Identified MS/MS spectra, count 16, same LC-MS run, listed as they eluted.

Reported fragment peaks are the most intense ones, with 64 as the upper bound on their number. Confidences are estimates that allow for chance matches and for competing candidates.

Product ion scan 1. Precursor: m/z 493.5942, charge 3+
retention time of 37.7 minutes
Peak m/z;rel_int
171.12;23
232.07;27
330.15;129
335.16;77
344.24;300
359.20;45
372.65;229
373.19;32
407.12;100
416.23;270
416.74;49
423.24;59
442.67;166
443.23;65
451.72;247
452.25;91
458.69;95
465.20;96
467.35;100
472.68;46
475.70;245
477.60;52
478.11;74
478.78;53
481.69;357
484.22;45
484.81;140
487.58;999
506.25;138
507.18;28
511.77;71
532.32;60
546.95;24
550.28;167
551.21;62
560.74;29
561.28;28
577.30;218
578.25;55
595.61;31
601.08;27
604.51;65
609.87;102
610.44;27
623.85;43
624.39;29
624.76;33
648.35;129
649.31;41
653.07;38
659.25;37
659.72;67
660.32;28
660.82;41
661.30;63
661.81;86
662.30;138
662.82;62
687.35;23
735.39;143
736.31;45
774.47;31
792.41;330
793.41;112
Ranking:
* (tmtpro)-GTSHGSAAFSPR, probability 99%
Share of listed intensity explained: 40%
Bonds covered: 7 of 11
Source protein: Putative integrin-like protein (KY5_0175c, A0A291Q101)
Labelled peaks: [(359.20, "y3"), (506.25, "y4"), (577.30, "y5"), (648.35, "y6"), (735.39, "y7"), (792.41, "y8"), (465.20, "y9^2+"), (550.28, "b3"), (687.35, "b4"), (344.24, "b4^2+"), (372.65, "b5^2+"), (416.23, "b6^2+"), (451.72, "b7^2+"), (560.74, "b9^2+"), (532.32, "b3-18"), (507.18, "y4 M+1"), (551.21, "b3 M+1"), (578.25, "y5 M+1"), (649.31, "y6 M+1"), (736.31, "y7 M+1"), (793.41, "y8 M+1")]

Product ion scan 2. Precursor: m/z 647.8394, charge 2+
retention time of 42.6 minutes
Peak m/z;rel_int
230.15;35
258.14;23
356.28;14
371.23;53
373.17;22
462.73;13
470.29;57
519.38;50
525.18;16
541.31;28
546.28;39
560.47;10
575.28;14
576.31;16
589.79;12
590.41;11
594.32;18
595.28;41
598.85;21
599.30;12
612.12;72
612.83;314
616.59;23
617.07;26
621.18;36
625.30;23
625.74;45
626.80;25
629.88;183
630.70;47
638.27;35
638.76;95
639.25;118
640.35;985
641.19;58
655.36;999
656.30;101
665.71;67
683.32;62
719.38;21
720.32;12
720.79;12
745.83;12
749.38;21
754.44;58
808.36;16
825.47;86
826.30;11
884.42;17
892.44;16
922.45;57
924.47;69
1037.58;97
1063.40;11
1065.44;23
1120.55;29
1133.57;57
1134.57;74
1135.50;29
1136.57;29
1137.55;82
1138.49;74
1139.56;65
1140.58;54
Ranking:
* (tmtpro)-GYDPANPTR, probability 99%
Share of listed intensity explained: 52%
Bonds covered: 3 of 8
Source protein: Phosphatase (KY5_4167, A0A291QCK8)
Labelled peaks: [(373.17, "y3"), (655.36, "y6"), (640.35, "b3"), (922.45, "b6"), (1120.55, "b8"), (258.14, "y2-18"), (470.29, "y4-17"), (541.31, "y5-17"), (638.27, "y6-17"), (719.38, "b4-18"), (638.76, "parent-18^2+"), (641.19, "b3 M+1"), (656.30, "y6 M+1"), (720.32, "b4-18 M+1")]

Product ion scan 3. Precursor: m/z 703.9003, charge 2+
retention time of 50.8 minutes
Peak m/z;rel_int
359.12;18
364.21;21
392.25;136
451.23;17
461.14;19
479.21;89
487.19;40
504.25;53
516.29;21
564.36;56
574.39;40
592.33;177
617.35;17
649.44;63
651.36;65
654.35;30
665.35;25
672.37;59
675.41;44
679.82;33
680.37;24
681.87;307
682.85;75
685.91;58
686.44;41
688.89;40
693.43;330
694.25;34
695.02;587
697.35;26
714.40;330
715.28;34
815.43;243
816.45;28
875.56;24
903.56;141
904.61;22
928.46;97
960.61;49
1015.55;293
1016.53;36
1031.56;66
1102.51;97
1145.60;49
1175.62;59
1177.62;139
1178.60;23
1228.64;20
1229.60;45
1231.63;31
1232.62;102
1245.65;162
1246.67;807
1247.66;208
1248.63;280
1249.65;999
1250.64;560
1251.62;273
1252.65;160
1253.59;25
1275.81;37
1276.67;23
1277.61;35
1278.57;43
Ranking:
* (tmtpro)-SSITPIGANSR, probability 99%
Share of listed intensity explained: 40%
Bonds covered: 10 of 10
Source protein: N-acetylneuraminate synthase (KY5_4998, A0A291QES1)
Labelled peaks: [(504.25, "y5"), (617.35, "y6"), (714.40, "y7"), (815.43, "y8"), (928.46, "y9"), (1015.55, "y10"), (392.25, "b1"), (479.21, "b2"), (592.33, "b3"), (693.43, "b4"), (903.56, "b6"), (960.61, "b7"), (1031.56, "b8"), (1145.60, "b9"), (1232.62, "b10"), (359.12, "y3-17"), (487.19, "y5-17"), (697.35, "y7-17"), (574.39, "b3-18"), (675.41, "b4-18"), (364.21, "a1"), (451.23, "a2"), (564.36, "a3"), (665.35, "a4"), (875.56, "a6"), (695.02, "parent-18^2+"), (694.25, "b4 M+1"), (715.28, "y7 M+1"), (816.45, "y8 M+1"), (904.61, "b6 M+1"), (1016.53, "y10 M+1")]

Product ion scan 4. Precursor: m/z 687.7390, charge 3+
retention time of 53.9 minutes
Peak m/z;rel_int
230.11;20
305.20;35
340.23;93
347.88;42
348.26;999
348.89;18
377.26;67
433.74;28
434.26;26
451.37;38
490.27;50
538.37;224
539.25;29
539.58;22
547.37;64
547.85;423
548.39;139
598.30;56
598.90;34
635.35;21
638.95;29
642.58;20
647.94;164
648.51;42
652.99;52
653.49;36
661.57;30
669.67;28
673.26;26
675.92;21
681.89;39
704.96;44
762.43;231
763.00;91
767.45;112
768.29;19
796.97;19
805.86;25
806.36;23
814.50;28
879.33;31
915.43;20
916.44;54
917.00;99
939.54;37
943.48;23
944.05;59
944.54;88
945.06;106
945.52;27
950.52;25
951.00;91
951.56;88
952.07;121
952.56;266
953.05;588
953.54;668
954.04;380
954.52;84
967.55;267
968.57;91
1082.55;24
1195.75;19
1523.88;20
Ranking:
* (tmtpro)-EK(tmtpro)LDTVNDSK(tmtpro), probability 95%
Share of listed intensity explained: 30%
Bonds covered: 7 of 9
Source protein: Large secreted protein (KY5_7925, A0A291QN84)
Labelled peaks: [(451.37, "y1"), (538.37, "y2"), (653.49, "y3"), (767.45, "y4"), (967.55, "y6"), (1082.55, "y7"), (814.50, "y9^2+"), (490.27, "b3^2+"), (547.85, "b4^2+"), (647.94, "b6^2+"), (704.96, "b7^2+"), (1523.88, "b8"), (762.43, "b8^2+"), (635.35, "y3-18"), (950.52, "y6-17"), (638.95, "b6-18^2+"), (951.56, "a3"), (681.89, "parent-18^3+"), (539.25, "y2 M+1"), (768.29, "y4 M+1"), (968.57, "y6 M+1")]

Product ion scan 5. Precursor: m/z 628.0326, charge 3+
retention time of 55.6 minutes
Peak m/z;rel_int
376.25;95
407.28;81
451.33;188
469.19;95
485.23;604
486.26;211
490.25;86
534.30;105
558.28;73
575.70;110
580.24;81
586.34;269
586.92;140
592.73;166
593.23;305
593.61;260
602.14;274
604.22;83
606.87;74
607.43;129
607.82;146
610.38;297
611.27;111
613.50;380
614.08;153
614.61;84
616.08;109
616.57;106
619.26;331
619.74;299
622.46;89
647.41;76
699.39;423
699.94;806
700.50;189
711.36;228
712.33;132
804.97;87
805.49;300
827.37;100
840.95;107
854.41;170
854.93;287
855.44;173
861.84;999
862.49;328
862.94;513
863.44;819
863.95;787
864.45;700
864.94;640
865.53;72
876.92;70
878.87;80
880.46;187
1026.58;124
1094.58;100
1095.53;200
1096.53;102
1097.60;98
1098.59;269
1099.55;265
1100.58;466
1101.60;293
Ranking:
* (tmtpro)-AGTPVTALRPEPGGVR, probability 90%
Share of listed intensity explained: 15%
Bonds covered: 6 of 15
Source protein: Salicylate hydroxylase (KY5_6593c, A0A291QIS9)
Labelled peaks: [(485.23, "y5"), (711.36, "y7"), (376.25, "b1"), (534.30, "b3"), (586.34, "b9^2+"), (699.39, "b11^2+"), (804.97, "b14^2+"), (854.41, "b15^2+"), (486.26, "y5 M+1"), (712.33, "y7 M+1")]

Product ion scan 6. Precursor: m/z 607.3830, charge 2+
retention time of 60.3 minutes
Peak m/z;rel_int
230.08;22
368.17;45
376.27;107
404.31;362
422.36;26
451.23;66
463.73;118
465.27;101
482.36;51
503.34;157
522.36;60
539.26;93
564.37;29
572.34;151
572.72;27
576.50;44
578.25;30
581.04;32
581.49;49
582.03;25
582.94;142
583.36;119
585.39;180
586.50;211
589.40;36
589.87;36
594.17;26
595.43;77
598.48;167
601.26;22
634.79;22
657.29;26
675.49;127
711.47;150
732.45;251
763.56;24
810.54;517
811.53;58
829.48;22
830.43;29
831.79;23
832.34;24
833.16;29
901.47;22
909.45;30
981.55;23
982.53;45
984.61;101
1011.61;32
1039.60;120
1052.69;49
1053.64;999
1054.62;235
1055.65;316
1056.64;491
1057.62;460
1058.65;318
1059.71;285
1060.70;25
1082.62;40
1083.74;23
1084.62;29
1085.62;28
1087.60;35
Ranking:
* (tmtpro)-VVTAGPPLR, probability 99%
Share of listed intensity explained: 34%
Bonds covered: 6 of 8
Source protein: histidine kinase (KY5_1430c, A0A291Q4I7)
Labelled peaks: [(482.36, "y4"), (539.26, "y5"), (711.47, "y7"), (810.54, "y8"), (404.31, "b1"), (503.34, "b2"), (675.49, "b4"), (732.45, "b5"), (829.48, "b6"), (1039.60, "b8"), (368.17, "y3-17"), (465.27, "y4-17"), (522.36, "y5-17"), (586.50, "b3-18"), (376.27, "a1"), (576.50, "a3"), (1011.61, "a8"), (598.48, "parent-18^2+")]

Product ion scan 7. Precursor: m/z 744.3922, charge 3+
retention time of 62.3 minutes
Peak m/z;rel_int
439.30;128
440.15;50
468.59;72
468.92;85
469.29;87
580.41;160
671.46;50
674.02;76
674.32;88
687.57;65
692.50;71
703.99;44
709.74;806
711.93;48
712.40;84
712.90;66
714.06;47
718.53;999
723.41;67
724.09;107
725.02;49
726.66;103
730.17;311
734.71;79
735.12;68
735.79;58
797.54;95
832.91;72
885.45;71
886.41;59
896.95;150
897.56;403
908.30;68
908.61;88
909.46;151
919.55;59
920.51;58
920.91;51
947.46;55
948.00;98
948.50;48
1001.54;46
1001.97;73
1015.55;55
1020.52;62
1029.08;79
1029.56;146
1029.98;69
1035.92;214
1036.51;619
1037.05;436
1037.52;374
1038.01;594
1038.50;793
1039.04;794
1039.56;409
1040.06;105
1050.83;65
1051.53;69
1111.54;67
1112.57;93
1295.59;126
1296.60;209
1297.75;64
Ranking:
* (tmtpro)-SVTTSRPSPEVFAETYR, probability 90%
Share of listed intensity explained: 12%
Bonds covered: 8 of 16
Source protein: DUF194, DegV family (KY5_2686c, A0A291Q8F6)
Labelled peaks: [(439.30, "y3"), (885.45, "y7"), (1111.54, "y9"), (1295.59, "y11"), (726.66, "y12^2+"), (468.92, "b6^2+"), (674.32, "b10^2+"), (723.41, "b11^2+"), (896.95, "b14^2+"), (947.46, "b15^2+"), (1029.08, "b16^2+"), (919.55, "b6-17"), (1015.55, "b7-18"), (908.61, "a6"), (440.15, "y3 M+1")]

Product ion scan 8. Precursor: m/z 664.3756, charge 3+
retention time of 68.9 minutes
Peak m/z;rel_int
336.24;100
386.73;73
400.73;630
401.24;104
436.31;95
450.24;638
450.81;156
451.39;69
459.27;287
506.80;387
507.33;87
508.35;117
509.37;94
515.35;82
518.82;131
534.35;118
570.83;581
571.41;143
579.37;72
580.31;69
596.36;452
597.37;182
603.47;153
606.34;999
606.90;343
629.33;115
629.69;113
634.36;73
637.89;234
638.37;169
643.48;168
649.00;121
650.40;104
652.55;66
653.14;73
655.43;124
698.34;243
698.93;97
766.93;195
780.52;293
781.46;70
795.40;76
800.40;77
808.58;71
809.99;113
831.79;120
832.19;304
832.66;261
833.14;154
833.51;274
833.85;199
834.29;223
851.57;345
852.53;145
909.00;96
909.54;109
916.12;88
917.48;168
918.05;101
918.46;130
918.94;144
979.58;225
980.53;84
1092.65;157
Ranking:
* (tmtpro)-TQHEVLQALAHGLNR, probability 99%
Share of listed intensity explained: 56%
Bonds covered: 11 of 14
Source protein: Uncharacterized protein (KY5_7906c, A0A291QN50)
Labelled peaks: [(459.27, "y4"), (596.36, "y5"), (780.52, "y7"), (851.57, "y8"), (979.58, "y9"), (1092.65, "y10"), (534.35, "b2"), (336.24, "b3^2+"), (800.40, "b4"), (400.73, "b4^2+"), (450.24, "b5^2+"), (506.80, "b6^2+"), (570.83, "b7^2+"), (606.34, "b8^2+"), (698.34, "b10^2+"), (766.93, "b11^2+"), (795.40, "b12^2+"), (909.00, "b14^2+"), (579.37, "y5-17"), (650.40, "y6-17"), (643.48, "a3"), (597.37, "y5 M+1"), (781.46, "y7 M+1"), (852.53, "y8 M+1"), (980.53, "y9 M+1")]

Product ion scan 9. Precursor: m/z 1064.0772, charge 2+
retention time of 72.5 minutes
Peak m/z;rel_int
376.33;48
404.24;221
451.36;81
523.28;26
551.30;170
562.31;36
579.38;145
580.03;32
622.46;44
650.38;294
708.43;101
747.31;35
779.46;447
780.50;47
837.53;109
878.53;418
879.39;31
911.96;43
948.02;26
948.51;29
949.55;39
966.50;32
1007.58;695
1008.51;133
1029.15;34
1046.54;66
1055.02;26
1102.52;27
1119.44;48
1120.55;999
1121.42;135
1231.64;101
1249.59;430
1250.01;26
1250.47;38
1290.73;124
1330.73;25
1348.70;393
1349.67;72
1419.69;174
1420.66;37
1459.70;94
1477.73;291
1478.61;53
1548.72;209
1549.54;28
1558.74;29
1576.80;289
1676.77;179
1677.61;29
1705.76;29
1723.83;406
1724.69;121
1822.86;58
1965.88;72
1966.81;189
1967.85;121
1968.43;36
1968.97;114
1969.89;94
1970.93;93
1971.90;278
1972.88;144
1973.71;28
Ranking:
* (tmtpro)-VFVEVEGPEEEQK(tmtpro), probability 99%
Share of listed intensity explained: 83%
Bonds covered: 11 of 12
Source protein: Iron utilization protein (KY5_1423, A0A291Q3Y7)
Labelled peaks: [(451.36, "y1"), (579.38, "y2"), (708.43, "y3"), (837.53, "y4"), (966.50, "y5"), (1120.55, "y7"), (1249.59, "y8"), (1348.70, "y9"), (1477.73, "y10"), (1576.80, "y11"), (1723.83, "y12"), (404.24, "b1"), (551.30, "b2"), (650.38, "b3"), (779.46, "b4"), (878.53, "b5"), (1007.58, "b6"), (1290.73, "b9"), (1419.69, "b10"), (1548.72, "b11"), (1676.77, "b12"), (562.31, "y2-17"), (948.51, "y5-18"), (949.55, "y5-17"), (1102.52, "y7-18"), (1231.64, "y8-18"), (1330.73, "y9-18"), (1459.70, "y10-18"), (1558.74, "y11-18"), (1705.76, "y12-18"), (376.33, "a1"), (523.28, "a2"), (622.46, "a3"), (1055.02, "parent-18^2+"), (780.50, "b4 M+1"), (879.39, "b5 M+1"), (1008.51, "b6 M+1"), (1121.42, "y7 M+1"), (1349.67, "y9 M+1"), (1420.66, "b10 M+1"), (1478.61, "y10 M+1"), (1549.54, "b11 M+1"), (1677.61, "b12 M+1"), (1724.69, "y12 M+1")]

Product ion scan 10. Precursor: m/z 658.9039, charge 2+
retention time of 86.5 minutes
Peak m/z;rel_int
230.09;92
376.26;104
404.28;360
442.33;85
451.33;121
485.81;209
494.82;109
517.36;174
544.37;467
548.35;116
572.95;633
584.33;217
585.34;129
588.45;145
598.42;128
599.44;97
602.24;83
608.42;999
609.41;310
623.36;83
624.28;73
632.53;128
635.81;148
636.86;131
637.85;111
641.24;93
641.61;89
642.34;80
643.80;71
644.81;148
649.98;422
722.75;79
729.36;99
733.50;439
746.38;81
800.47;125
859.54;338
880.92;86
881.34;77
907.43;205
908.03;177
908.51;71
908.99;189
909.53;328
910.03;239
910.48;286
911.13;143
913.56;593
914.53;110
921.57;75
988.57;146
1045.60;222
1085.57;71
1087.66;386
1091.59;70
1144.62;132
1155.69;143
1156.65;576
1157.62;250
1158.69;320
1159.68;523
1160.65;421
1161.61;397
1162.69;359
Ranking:
* (tmtpro)-VLASALWPR, probability 90%
Share of listed intensity explained: 20%
Bonds covered: 6 of 8
Source protein: Bacterial transcriptional activator domain-containing protein (KY5_4695, A0A291QE28)
Labelled peaks: [(729.36, "y6"), (800.47, "y7"), (913.56, "y8"), (404.28, "b1"), (517.36, "b2"), (588.45, "b3"), (746.38, "b5"), (859.54, "b6"), (1045.60, "b7"), (376.26, "a1"), (649.98, "parent-18^2+"), (914.53, "y8 M+1")]

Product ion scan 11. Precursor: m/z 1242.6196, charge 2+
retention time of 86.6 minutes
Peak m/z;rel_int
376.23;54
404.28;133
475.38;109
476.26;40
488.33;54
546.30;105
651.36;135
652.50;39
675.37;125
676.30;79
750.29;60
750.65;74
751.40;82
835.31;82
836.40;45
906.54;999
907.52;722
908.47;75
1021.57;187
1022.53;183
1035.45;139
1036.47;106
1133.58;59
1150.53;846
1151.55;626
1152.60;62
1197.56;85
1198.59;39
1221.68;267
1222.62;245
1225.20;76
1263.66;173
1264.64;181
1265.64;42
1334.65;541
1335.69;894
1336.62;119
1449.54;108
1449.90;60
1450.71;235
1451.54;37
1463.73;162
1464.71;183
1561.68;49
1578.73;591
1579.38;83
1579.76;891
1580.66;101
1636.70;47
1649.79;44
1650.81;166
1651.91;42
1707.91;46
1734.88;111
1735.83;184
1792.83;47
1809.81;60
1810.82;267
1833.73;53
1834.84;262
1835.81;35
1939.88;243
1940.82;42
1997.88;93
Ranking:
* (tmtpro)-VAAEC(cam)AEDLAEDGVVYAEIR, probability 99%
Share of listed intensity explained: 54%
Bonds covered: 13 of 19
Source protein: Adenosine deaminase (add, A0A291QEQ8)
Labelled peaks: [(488.33, "y4"), (651.36, "y5"), (750.29, "y6"), (906.54, "y8"), (1021.57, "y9"), (1221.68, "y11"), (1449.54, "y13"), (1578.73, "y14"), (1649.79, "y15"), (1809.81, "y16"), (404.28, "b1"), (475.38, "b2"), (546.30, "b3"), (675.37, "b4"), (835.31, "b5"), (1035.45, "b7"), (1263.66, "b9"), (1463.73, "b11"), (1734.88, "b14"), (1133.58, "y10-17"), (1792.83, "y16-17"), (376.23, "a1"), (1150.53, "y10 or b8"), (1334.65, "y12 or b10"), (476.26, "b2 M+1"), (652.50, "y5 M+1"), (836.40, "b5 M+1"), (907.52, "y8 M+1"), (1036.47, "b7 M+1"), (1222.62, "y11 M+1"), (1464.71, "b11 M+1")]

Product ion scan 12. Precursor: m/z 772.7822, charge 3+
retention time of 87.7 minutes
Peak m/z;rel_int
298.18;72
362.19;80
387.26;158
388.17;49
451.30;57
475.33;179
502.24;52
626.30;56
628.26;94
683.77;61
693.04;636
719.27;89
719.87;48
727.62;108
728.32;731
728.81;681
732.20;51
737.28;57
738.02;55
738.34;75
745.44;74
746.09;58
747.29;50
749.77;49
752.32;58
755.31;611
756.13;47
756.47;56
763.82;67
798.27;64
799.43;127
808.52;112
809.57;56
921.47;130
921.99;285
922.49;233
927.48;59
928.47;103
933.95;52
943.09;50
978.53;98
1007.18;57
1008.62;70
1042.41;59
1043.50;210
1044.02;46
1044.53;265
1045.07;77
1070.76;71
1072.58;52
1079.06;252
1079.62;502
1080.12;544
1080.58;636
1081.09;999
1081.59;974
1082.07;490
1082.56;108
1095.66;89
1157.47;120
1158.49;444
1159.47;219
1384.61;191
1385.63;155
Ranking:
* (tmtpro)-GLPATTYWASRPFLK(tmtpro), probability 90%
Share of listed intensity explained: 14%
Bonds covered: 5 of 14
Source protein: ThiJ/PfpI family protein (KY5_0869, A0A291Q318)
Labelled peaks: [(451.30, "y1"), (808.52, "y4"), (921.99, "y13^2+"), (978.53, "y14^2+"), (362.19, "b1"), (475.33, "b2"), (1008.62, "b7"), (755.31, "b11^2+"), (727.62, "y9-18^2+"), (746.09, "b11-18^2+"), (809.57, "y4 M+1")]

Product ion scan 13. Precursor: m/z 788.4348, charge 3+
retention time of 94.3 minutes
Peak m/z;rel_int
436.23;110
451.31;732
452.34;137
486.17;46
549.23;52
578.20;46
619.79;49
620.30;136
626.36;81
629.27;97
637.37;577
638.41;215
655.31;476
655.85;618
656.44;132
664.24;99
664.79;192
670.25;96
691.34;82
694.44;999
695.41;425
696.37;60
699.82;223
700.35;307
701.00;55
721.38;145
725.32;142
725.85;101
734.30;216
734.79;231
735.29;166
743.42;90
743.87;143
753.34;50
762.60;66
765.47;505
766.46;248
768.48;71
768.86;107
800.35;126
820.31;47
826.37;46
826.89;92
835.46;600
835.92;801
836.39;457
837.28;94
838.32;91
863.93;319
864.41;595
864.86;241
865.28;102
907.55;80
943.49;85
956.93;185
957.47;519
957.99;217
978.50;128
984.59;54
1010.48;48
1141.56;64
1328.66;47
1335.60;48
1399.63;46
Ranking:
* (tmtpro)-GYTPIFDGTAASLAGWK(tmtpro), probability 90%
Share of listed intensity explained: 54%
Bonds covered: 10 of 16
Source protein: Cytochrome (KY5_6932, A0A291QJF7)
Labelled peaks: [(451.31, "y1"), (637.37, "y2"), (694.44, "y3"), (765.47, "y4"), (626.36, "b3"), (578.20, "b8^2+"), (629.27, "b9^2+"), (664.79, "b10^2+"), (700.35, "b11^2+"), (743.87, "b12^2+"), (800.35, "b13^2+"), (835.92, "b14^2+"), (864.41, "b15^2+"), (957.47, "b16^2+"), (619.79, "b9-18^2+"), (655.31, "b10-18^2+"), (826.37, "b14-18^2+"), (452.34, "y1 M+1"), (638.41, "y2 M+1"), (695.41, "y3 M+1"), (766.46, "y4 M+1")]

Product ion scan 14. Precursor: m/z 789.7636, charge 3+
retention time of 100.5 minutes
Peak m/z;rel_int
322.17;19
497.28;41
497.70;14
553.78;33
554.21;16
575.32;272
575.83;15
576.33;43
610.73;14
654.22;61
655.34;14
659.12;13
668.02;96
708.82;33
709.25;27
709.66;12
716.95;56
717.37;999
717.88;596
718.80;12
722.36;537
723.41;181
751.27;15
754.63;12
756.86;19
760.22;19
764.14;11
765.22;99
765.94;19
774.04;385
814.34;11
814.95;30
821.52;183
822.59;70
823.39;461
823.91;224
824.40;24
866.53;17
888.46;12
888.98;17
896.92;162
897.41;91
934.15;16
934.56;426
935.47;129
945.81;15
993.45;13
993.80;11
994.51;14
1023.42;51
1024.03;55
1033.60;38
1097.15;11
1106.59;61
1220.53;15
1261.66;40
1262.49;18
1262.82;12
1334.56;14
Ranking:
* (tmtpro)-SDFPNQINNVLVFPGVFR, probability 99%
Share of listed intensity explained: 71%
Bonds covered: 9 of 17
Labelled peaks: [(575.32, "y5"), (722.36, "y6"), (821.52, "y7"), (934.56, "y8"), (1033.60, "y9"), (1261.66, "y11"), (654.22, "b3"), (497.28, "b6^2+"), (1106.59, "b7"), (553.78, "b7^2+"), (668.02, "b9^2+"), (717.37, "b10^2+"), (774.04, "b11^2+"), (823.39, "b12^2+"), (896.92, "b13^2+"), (1024.03, "b16^2+"), (765.22, "b11-18^2+"), (655.34, "b3 M+1"), (822.59, "y7 M+1"), (935.47, "y8 M+1"), (1262.49, "y11 M+1")]

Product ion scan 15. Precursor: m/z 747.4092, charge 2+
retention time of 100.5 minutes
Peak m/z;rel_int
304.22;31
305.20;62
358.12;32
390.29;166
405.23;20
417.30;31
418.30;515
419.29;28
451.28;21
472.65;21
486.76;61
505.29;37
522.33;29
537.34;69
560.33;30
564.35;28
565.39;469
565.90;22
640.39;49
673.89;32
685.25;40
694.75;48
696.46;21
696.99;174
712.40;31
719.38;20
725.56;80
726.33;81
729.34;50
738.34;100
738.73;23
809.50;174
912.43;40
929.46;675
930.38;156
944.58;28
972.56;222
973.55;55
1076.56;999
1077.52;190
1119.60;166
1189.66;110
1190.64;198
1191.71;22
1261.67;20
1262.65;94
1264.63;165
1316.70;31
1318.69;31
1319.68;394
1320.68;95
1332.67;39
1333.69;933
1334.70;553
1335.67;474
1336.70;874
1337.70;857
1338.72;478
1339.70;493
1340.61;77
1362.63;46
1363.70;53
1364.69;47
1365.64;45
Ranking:
* (tmtpro)-LFPFYFAER, probability 99%
Share of listed intensity explained: 44%
Bonds covered: 7 of 8
Source protein: L-lysine N6-monooxygenase MbtG (KY5_1976c, A0A291Q6C8)
Labelled peaks: [(304.22, "y2"), (522.33, "y4"), (685.25, "y5"), (929.46, "y7"), (1076.56, "y8"), (418.30, "b1"), (565.39, "b2"), (809.50, "b4"), (972.56, "b5"), (1119.60, "b6"), (1190.64, "b7"), (1319.68, "b8"), (358.12, "y3-17"), (505.29, "y4-17"), (912.43, "y7-17"), (390.29, "a1"), (537.34, "a2"), (944.58, "a5"), (738.34, "parent-18^2+"), (419.29, "b1 M+1"), (930.38, "y7 M+1"), (973.55, "b5 M+1"), (1077.52, "y8 M+1"), (1191.71, "b7 M+1"), (1320.68, "b8 M+1")]

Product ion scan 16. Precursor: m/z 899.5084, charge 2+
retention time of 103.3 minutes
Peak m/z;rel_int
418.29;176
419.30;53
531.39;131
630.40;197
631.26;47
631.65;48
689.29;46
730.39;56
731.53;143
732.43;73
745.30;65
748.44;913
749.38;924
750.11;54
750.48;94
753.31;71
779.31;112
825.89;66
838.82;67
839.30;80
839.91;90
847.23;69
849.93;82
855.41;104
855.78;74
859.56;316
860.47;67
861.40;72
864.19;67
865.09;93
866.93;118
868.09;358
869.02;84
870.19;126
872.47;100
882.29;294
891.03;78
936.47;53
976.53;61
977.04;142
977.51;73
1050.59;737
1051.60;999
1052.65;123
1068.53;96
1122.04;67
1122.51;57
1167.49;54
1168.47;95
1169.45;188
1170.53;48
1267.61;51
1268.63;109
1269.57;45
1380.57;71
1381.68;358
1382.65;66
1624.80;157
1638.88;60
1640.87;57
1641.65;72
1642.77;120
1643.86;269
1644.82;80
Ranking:
* (tmtpro)-ILVTGFDPFTLDR, probability 90%
Share of listed intensity explained: 28%
Bonds covered: 5 of 12
Source protein: Putative secreted protein (KY5_2480, A0A291Q7H2)
Labelled peaks: [(748.44, "y6"), (1168.47, "y10"), (1267.61, "y11"), (1380.57, "y12"), (418.29, "b1"), (531.39, "b2"), (630.40, "b3"), (731.53, "b4"), (1050.59, "b7"), (730.39, "y6-18"), (419.30, "b1 M+1"), (631.26, "b3 M+1"), (732.43, "b4 M+1")]

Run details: The sample material stems from Streptomyces formicae. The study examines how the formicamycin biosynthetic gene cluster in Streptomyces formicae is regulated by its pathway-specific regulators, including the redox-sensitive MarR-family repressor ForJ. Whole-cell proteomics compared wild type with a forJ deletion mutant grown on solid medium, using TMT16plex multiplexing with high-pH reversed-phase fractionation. Recorded for this sample: material: whole-cell biomass; medium: SFM agar; time: 5 days growth. Protease: trypsin. Recorded with CID fragmentation (instrument: Orbitrap Eclipse). Fragment masses are of low resolution, good to about 0.5 m/z.